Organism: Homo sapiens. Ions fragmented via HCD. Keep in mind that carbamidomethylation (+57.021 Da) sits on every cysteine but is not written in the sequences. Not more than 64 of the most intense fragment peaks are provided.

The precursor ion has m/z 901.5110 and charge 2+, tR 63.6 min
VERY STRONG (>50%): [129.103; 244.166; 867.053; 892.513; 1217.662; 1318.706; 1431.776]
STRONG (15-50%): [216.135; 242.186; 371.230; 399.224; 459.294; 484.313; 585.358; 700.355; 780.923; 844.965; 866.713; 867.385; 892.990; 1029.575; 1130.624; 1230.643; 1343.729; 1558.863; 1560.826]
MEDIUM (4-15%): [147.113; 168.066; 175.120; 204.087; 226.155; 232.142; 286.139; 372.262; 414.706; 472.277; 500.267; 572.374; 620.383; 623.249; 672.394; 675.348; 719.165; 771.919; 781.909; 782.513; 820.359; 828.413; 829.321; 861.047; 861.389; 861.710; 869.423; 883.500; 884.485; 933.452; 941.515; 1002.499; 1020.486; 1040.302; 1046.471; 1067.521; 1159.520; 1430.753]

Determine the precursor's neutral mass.
From (m/z − 1.00728) × 2 we get 1801.007 Da.

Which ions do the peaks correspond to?
y1 +K = 147.113; y2 +P = 244.166; y3 +K = 372.262; y4 +S = 459.294; y5 +I = 572.374; y7 +PI = 782.513; y9 +CS = 1029.575; y10 +T = 1130.624; y11 +S = 1217.662; y12 +T = 1318.706; y13 +L = 1431.776; y14 +E = 1560.826; y14(2+) = 780.923; y15(2+) +K = 844.965; b2 +IK = 242.186; b3 +E = 371.230; b4 +L = 484.313; b5 +T = 585.358; b6 +S = 672.394; b11 = 1230.643; b12 +I = 1343.729; b13 +S = 1430.753; b14 +K = 1558.863; y1-18 = 129.103; y2-18 = 226.155; y14-18(2+) = 771.919; b9-18 = 1002.499; precursor-18(2+) = 892.513; precursor-17(2+) = 892.990; internal SK = 216.135; internal KELT = 472.277

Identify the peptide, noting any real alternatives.
IKELTSTCSPIISKPK (confidence 99%)

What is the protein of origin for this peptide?
Heat shock 70 kDa protein 4 (HSPA4, P34932), residues 772 to 787.

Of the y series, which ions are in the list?
y1, y2, y3, y4, y5, y7, y9, y10, y11, y12, y13, y14 and y15.

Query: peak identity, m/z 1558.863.
At m/z 1558.863: b14, corresponding to the first 14 residues (IKELTSTCSPIISK), charge 1+.

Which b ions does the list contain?
b2, b3, b4, b5, b6, b11, b12, b13 and b14.